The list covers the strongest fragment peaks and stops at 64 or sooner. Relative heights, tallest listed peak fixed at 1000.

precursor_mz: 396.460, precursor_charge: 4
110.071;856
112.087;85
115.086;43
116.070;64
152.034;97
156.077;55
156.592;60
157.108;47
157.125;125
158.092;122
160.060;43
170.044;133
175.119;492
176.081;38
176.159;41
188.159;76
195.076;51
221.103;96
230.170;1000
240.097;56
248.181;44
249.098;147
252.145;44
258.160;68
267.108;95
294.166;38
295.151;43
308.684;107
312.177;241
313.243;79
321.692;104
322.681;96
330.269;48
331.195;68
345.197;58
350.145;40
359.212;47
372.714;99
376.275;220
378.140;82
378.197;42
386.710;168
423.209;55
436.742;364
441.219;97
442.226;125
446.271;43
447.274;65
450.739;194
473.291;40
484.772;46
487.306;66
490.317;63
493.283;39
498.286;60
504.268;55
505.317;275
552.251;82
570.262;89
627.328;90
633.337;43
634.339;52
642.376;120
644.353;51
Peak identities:
  110.071 imm(H)
  112.087 imm(R-NH3)
  156.592 y2++
  157.108 y1-H2O
  158.092 y1-NH3
  175.119 y1
  230.170 whole tag
  249.098 int EH-H2O
  258.160 b2++
  267.108 int EH
  294.166 y2-H2O
  295.151 y2-NH3
  312.177 y2
  322.681 b3++
  359.212 b1
  378.197 b4-NH3++
  386.710 b4++
  423.209 y3-H2O
  441.219 y3
  442.226 b5-NH3++
  450.739 b5++
  498.286 b2-NH3
  552.251 y4-H2O
  570.262 y4
  627.328 b3-NH3
  644.353 b3
Sequence: [+229.1629]-EREQQIEEHR
Match confidence: 0.99
Mods: a TMT 6/10/11-plex tag on the N-terminus
Calculated mass: 1581.8062 Da
Cleavages seen: 9 of 9
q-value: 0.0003
From protein: Drebrin (DBN1, Q16643)
Residues: 227-236
Taxon: Homo sapiens
Order taken from the database: none

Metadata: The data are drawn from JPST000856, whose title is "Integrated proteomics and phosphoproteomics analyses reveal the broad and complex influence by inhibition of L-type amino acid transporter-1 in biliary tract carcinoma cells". Taxonomy: Homo sapiens. Four biliary tract cancer cell lines were treated with the LAT1-specific inhibitor JPH203 to examine changes in protein expression and phosphorylation signalling. Treated and control samples of each cell line were labelled with tandem mass tags and analysed as whole proteome and as IMAC-enriched phosphoproteome, each labelled set split into several fractions. Recorded for this sample: strain: KKU-100; material: biliary tract cancer cells; extract: whole proteome. Cleaved with trypsin. Instrument = Q Exactive.